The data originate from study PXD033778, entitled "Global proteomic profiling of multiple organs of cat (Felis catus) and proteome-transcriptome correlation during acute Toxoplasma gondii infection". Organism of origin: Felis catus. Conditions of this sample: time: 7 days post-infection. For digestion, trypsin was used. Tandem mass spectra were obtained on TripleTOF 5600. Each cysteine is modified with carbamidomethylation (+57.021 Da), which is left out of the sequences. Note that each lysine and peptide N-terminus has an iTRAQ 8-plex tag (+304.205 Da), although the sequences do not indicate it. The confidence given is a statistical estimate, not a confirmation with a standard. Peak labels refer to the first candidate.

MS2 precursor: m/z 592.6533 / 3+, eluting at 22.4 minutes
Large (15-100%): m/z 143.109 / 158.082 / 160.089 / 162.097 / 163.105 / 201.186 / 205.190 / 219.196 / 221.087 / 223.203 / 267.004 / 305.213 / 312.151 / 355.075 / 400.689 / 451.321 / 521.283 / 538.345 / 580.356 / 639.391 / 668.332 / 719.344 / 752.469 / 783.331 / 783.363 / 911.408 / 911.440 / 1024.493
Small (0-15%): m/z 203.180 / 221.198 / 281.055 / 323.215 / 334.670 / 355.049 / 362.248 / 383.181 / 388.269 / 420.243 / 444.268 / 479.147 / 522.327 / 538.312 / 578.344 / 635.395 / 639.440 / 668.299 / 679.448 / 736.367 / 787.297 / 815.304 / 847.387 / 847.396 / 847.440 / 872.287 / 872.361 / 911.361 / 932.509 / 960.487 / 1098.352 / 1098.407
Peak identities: y(1) at 451.321, y(2) at 538.345, y(3) at 639.391, y(4) at 752.469, b(2) at 521.283, b(3) at 668.332, b(4) at 783.363, b(5) at 911.408, b(6) at 1024.493, b(6)-CH4SO at 960.487, intact tag at 305.213
Match: TDM[+15.9949]DQIITSK
Estimated probability: 0.99
Modified residues: oxidation on M3
Calculated monoisotopic mass: 1774.9596 Da
Mass error: -12.1 ppm
Explained intensity: 40%
Bonds covered: 8 of 9
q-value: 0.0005
Protein's organism: Felis catus
Residues whose order the peaks leave open: T1-D2